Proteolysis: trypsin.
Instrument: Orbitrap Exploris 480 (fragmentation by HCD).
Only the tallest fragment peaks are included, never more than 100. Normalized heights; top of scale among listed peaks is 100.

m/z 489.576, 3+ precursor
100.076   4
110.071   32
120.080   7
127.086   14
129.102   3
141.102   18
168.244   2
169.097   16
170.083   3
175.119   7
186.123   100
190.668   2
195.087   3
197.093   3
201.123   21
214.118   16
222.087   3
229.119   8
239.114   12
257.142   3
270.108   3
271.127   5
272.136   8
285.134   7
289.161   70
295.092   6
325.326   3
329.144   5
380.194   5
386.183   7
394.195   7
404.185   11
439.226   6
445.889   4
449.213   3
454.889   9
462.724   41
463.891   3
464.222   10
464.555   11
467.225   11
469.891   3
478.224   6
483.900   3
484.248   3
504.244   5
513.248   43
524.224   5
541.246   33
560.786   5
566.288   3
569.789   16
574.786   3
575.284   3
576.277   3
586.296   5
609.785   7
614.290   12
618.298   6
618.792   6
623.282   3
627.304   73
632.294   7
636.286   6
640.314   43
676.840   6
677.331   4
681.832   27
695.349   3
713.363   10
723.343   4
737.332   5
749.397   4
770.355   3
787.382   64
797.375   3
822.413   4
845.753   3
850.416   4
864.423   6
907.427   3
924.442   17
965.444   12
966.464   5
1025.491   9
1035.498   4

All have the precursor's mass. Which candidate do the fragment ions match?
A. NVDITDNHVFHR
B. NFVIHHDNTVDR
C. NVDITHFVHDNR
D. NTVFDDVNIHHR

Pick C, NVDITHFVHDNR. b and y ion matches: 10 for A, 2 for B, 17 for C and 2 for D.

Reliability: very high
Peak annotations: 186.123 [a2], 627.304 [y10(2+)], 289.161 [y2], 787.382 [y6], 513.248 [y8(2+)], 640.314 [y5], 462.724 [y7(2+)], 541.246 [y4], 110.071 [imm(H)], 201.123 [internal DI-28], 924.442 [y7], 569.789 [y9(2+)], 214.118 [b2], 239.114 [internal TH], 404.185 [y3], 467.225 [internal DITH], 1025.491 [y8], 229.119 [internal DI], 272.136 [y2-17], 394.195 [y6(2+)], 120.080 [imm(F)], 386.183 [internal THF], 175.119 [y1], 285.134 [internal HF], 618.792 [y10-17(2+)], 676.840 [y11(2+)], 618.298 [y10-18(2+)], 271.127 [y4(2+)], 329.144 [b3], 380.194 [y9(3+)], 524.224 [y4-17], 560.786 [y9-18(2+)], 504.244 [y8-18(2+)], 483.900 [precursor-17(3+)], 197.093 [b2-17], 770.355 [y6-17]